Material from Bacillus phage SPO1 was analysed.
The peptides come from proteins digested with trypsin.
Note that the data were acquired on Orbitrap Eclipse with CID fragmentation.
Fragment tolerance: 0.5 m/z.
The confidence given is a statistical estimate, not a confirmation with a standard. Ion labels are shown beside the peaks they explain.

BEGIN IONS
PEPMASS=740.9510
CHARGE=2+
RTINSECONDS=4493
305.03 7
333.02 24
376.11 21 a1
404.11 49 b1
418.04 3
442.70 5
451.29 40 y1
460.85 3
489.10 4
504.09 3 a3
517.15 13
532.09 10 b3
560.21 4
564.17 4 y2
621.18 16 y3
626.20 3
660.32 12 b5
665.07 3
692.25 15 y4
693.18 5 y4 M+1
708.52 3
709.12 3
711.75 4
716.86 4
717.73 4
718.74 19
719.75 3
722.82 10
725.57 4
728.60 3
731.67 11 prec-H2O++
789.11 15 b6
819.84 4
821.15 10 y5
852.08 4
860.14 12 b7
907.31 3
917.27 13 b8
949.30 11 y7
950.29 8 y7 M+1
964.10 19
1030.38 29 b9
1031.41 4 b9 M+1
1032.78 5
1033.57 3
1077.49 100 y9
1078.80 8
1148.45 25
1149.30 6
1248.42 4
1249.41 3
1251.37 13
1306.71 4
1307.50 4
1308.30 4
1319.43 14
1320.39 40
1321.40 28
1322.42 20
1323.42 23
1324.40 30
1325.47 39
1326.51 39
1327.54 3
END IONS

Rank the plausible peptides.
(tmtpro)-VGAGAEAGIK(tmtpro) - 0.99

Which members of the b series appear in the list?
b1, b3, b5, b6, b7, b8 and b9.

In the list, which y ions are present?
y1, y2, y3, y4, y5, y7 and y9.

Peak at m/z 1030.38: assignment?
The peak at m/z 1030.38 is b9: the first 9 residues (VGAGAEAGI), charge 1+.

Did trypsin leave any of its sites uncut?
No.